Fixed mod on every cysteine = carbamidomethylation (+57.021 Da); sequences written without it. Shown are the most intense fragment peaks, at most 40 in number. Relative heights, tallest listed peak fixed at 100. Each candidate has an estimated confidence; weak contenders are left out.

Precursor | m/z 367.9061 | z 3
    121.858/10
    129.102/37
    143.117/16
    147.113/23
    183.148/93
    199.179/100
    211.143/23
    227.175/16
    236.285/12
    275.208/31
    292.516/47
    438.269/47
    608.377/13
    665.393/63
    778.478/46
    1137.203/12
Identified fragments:
| m/z | ion |
|---|---|
| 147.113 | y1+ |
| 275.208 | y2+ |
| 608.377 | y5+ |
| 665.393 | y6+ |
| 778.478 | y7+ |
| 438.269 | y8++ |
| 292.516 | y8+++ |
| 227.175 | b2+ |
| 129.102 | y1-H2O+ |
| 199.179 | a2+ |
| 183.148 | int(IP-CO) |
| 211.143 | int(IP) |
Call: LIPIGYGIKK
Estimated confidence: 99%
Other contenders: none in contention
Molecular formula: C54H92N12O12 | Theoretical neutral mass: 1100.6958 Da | Share of listed intensity explained: 92% | Measured neutral mass: 1100.696 Da | Residues whose order the peaks leave open: Y6-I8

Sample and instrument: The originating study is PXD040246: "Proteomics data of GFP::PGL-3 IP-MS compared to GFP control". Taxonomy: Caenorhabditis elegans. Digestion: trypsin. The spectra come from Orbitrap Exploris 480, and fragmentation was by HCD.